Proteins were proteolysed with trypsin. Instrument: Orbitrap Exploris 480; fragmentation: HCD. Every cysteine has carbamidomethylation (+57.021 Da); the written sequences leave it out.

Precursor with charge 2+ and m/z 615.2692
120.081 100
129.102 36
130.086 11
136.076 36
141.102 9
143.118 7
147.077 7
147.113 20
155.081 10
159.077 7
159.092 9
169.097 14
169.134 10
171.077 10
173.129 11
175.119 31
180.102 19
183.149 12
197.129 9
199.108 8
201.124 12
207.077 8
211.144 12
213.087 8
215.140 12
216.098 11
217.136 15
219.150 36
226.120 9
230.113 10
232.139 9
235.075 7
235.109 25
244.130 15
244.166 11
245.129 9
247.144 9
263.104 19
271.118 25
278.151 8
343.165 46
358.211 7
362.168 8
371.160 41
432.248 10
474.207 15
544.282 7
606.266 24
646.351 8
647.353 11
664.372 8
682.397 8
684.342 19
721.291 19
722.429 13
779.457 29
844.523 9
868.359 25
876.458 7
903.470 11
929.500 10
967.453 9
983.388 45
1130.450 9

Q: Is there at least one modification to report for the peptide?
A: No.

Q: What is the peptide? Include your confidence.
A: VFDFDMNEGR
Certainty: confident

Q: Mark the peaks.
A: Imm-F (120.081) | y1 (175.119) | a2 (219.150) | y2 (232.139) | b2 (247.144) | b3 (362.168) | y5 (606.266) | y6 (721.291) | y7 (868.359) | y8 (983.388) | y9 (1130.450)

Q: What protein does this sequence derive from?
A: Phosphatase dcr2 (DCR2, A0ABP0BR31, Sporothrix eucalyptigena), residues 505 to 514 (shared; other genes: 1).

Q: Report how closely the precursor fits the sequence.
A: The calculated value is m/z 615.2664, and the resulting error is +4.5 ppm.